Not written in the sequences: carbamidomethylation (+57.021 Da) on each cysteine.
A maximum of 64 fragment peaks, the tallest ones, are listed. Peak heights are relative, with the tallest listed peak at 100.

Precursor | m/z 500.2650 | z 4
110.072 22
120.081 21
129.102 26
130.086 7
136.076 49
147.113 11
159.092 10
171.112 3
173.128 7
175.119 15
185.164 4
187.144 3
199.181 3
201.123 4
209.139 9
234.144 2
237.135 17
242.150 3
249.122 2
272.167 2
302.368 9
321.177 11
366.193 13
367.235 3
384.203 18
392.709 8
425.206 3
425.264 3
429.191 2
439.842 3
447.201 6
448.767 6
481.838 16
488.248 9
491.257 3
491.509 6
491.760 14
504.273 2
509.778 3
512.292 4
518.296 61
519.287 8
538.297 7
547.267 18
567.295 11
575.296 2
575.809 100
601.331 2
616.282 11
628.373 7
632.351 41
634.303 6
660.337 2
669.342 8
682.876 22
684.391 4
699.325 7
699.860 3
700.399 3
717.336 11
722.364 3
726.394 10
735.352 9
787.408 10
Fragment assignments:
  575.81 y8²⁺
  518.30 y7²⁺
  136.08 immonium Y
  632.35 y9²⁺
  682.88 y10²⁺
  110.07 immonium H
  120.08 immonium F
  384.20 b3
  547.27 b4
  237.14 b2
  175.12 y1
  366.19 b3-H2O
  567.30 y8-NH3²⁺
  616.28 b5-H2O
  717.34 b6-H2O
  159.09 immonium W
  726.39 y11²⁺
  735.35 b6
  209.14 a2
  634.30 b5
  509.78 y7-NH3²⁺
Putative peptide: HVFYSTIDWNKLYRR [almost certain, 99%]
Modifications: none; Monoisotopic mass: 1997.0272 Da; Mass error: +1.9 ppm; Intensity explained: 65%; Backbone bonds with an ion: 8 of 14; Stretches of unproven order: H1-V2, W9-R14

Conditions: The sample material stems from Homo sapiens. Cleavage enzyme: trypsin. Ions fragmented via HCD.